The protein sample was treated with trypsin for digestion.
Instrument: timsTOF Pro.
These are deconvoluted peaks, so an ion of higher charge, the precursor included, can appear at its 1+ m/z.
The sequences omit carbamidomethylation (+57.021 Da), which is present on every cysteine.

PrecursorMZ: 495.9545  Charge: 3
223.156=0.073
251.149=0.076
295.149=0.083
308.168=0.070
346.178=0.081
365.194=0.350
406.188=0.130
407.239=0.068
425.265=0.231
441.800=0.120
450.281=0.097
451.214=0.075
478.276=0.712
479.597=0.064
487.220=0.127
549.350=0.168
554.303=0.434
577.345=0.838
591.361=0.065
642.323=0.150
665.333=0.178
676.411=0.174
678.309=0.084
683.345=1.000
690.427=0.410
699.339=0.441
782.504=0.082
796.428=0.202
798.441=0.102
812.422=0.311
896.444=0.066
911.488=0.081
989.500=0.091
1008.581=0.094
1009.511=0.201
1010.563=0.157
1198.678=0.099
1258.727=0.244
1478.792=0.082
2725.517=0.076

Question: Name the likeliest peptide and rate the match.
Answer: NLHLVLIEELHR - 99%

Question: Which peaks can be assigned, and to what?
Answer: 223.156 = internal LH-CO | 251.149 = internal LH | 295.149 = y2-NH3 | 365.194 = b3 | 425.265 = y3 | 450.281 = a4 | 478.276 = b4 | 549.350 = a5 | 554.303 = y4 | 577.345 = b5 | 665.333 = y5-H2O | 683.345 = y5 | 690.427 = b6 | 796.428 = y6 | 1008.581 = y8 | 1258.727 = y10